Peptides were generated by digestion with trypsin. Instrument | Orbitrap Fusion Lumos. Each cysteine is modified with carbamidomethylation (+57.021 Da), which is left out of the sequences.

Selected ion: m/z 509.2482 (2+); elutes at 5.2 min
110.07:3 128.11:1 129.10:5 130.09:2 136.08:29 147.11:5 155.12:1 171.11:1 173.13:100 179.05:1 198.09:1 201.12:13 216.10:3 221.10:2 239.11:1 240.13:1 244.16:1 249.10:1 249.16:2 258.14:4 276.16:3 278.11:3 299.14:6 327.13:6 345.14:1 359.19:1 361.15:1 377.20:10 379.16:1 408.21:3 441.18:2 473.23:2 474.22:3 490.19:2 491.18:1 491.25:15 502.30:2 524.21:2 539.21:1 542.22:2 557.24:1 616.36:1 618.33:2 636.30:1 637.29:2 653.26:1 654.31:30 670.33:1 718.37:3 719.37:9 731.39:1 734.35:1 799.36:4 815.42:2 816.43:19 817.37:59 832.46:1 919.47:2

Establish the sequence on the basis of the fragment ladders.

A neutral mass of 1016.482 Da follows from the precursor at m/z 509.2482 with charge 2+.

y ions in order from the C-terminus, measured from water plus a proton (19.018):
y1 147.11: +128.09 = K
y2 276.16: +129.05 = E
y3 377.20: +101.04 = T
y4 491.25: +114.05 = N
y5 654.31: +163.06 = Y
y6 817.37: +163.06 = Y
MH+ exceeds the last y ion by 200.12, corresponding to perhaps L/I + S, or T + V (order unknown)

What the steps support is [200.12]YYNTEK; they leave the rest open.

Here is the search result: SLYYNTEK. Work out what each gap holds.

SL weighs 200.116, for the gap of 200.12.
The whole peptide comes to 1016.481 Da, against 1016.482 measured.

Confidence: 99%
Explained peaks:
129.10 y1-H2O
130.09 y1-NH3
136.08 immonium Y
147.11 y1
173.13 a2
198.09 internal NT-H2O
201.12 b2
216.10 internal NT
258.14 y2-H2O
276.16 y2
278.11 internal YN
299.14 internal YY-CO
327.13 internal YY
345.14 internal NTE
359.19 y3-H2O
361.15 internal YNT-H2O
377.20 y3
379.16 internal YNT
441.18 internal YYN
473.23 y4-H2O
474.22 y4-NH3
491.25 y4
542.22 internal YYNT
636.30 y5-H2O
637.29 y5-NH3
654.31 y5
799.36 y6-H2O
817.37 y6